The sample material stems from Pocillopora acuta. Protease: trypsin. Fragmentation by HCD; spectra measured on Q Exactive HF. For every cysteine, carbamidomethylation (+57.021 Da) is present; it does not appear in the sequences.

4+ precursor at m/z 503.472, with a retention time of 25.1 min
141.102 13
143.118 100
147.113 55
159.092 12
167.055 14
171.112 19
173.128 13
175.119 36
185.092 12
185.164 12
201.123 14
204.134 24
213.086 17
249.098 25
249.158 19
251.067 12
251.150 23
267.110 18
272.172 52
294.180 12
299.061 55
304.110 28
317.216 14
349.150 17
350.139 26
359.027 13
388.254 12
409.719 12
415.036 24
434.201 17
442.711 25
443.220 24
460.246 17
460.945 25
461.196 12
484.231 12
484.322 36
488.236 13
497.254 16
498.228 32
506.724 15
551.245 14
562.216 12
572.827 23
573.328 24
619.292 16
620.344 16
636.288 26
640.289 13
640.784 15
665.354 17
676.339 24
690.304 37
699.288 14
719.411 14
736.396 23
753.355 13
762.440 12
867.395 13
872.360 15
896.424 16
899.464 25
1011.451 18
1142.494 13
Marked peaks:
  147.113 y1 +K
  294.180 y2 +F
  676.339 y6
  896.424 y8 +GY
  1011.451 y9 +N[Deamidated]
  1142.494 y10 +M
  872.360 y15(2+)
  460.945 y16(4+) +P
  171.112 b2 +GI
  143.118 a2
  562.216 int. PDGYE
  461.196 y16(4+)+i
What it could be:
1. GIPDGYEHMN[Deamidated]GYGSHTFK (98%)
Intensity explained: 24%; Bond coverage: 8 of 17; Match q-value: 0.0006; Observed mass: 2009.859 Da; Residues whose order the peaks leave open: G1-I2, D4-H8, G11-Y12, G13-T16